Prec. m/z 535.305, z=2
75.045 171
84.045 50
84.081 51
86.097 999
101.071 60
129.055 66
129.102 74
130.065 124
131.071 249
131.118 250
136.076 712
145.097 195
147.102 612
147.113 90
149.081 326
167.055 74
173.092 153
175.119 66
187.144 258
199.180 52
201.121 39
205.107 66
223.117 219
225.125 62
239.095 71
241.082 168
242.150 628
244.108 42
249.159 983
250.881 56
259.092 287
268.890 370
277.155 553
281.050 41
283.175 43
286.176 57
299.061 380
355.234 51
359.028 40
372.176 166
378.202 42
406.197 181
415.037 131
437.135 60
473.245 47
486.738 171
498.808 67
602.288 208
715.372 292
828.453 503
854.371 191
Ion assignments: 84.045 -> imm E-H2O, 86.097 -> imm L/I, 101.071 -> imm Q, 175.119 -> y1+, 225.125 -> b2-NH3+, 242.150 -> b2+, 355.234 -> b3+, 473.245 -> y4+, 602.288 -> y5+, 715.372 -> y6+, 828.453 -> y7+
Rank 1: LQIIENSPR
Match confidence: 0.99
PTMs: none; Elemental formula: C46H80N14O15; Share of listed intensity explained: 27%; Bond coverage: 5 of 8; Taxon: Saccharomyces cerevisiae; Precursor neutral mass: 1068.595 Da; Order not shown by the fragments: L1-Q2, N6-P8

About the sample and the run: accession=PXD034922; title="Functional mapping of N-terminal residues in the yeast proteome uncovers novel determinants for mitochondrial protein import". The sample under study is from Saccharomyces cerevisiae. The sample: strain: BY4741; material: cells; genotype: MAK3-protein A tagged; treatment: bait Mak3p (NatC); extract: IgG affinity purification of translating ribosomes (sel-TRAP). Peptides were produced with trypsin as the protease. Acquisition: HCD on Q Exactive.